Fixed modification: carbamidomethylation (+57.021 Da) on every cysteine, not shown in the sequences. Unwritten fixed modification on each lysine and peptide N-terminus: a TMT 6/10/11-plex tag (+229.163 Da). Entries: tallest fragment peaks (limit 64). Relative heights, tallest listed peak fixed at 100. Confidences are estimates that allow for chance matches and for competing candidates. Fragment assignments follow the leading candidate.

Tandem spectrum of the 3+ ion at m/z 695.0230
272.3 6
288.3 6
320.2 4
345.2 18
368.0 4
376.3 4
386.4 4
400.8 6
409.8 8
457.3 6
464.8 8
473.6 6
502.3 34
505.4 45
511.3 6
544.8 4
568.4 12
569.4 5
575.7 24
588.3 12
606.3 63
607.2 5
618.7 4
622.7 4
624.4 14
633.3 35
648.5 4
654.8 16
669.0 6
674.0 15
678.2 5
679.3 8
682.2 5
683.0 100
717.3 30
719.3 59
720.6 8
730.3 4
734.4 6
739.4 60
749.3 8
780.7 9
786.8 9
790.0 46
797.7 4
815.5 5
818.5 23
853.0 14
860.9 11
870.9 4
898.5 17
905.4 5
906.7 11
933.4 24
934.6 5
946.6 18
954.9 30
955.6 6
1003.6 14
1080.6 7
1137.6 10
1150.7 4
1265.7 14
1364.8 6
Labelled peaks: y2 at 288.3, y3 at 345.2, y7(2+) or b6(2+) at 409.8, b3 at 457.3, b8(2+) at 502.3, y4 at 505.4, b9(2+) at 575.7, b4 at 588.3, y5 at 606.3, y5 isotope at 607.2, b10-H2O(2+) or y11-H2O(2+) at 624.4, b10(2+) or y11(2+) at 633.3, b11-H2O(2+) at 674.0, b11(2+) at 683.0, b5 at 717.3, y6 at 719.3, b12(2+) at 739.4, b13(2+) at 790.0, y7 or b6 at 818.5, b14-H2O(2+) at 860.9, b15(2+) at 898.5, y8 at 933.4, y8 isotope at 934.6, b16(2+) at 954.9, b8 at 1003.6, y9 at 1080.6, y10 at 1137.6, b9 at 1150.7, y11 or b10 at 1265.7
Match: GVAMETQGFDVITCGLR
Certainty: near certain, 99%
Modified residues: only the fixed ones
Formula: C86[13C]4H148N23[15N]O28S2
Matched intensity: 76%
Protein match: G domain-containing protein (PAPYR_382, A0ABQ8UYD6)
Species: Paratrimastix pyriformis
Precursor neutral mass: 2082.047 Da
Cleavage: one end was not made by the enzyme
Residues whose order the peaks leave open: G1-A3, T6-Q7, D10-V11

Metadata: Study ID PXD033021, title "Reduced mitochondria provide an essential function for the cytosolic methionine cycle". Sample from Paratrimastix pyriformis. Sample details: material: cells; tmt channels: differential centrifugation subcellular fractions (LOPIT). Enzymatic digestion was performed using trypsin. Acquisition: CID on Orbitrap Fusion. MS2 resolution: low (0.5 m/z tolerance).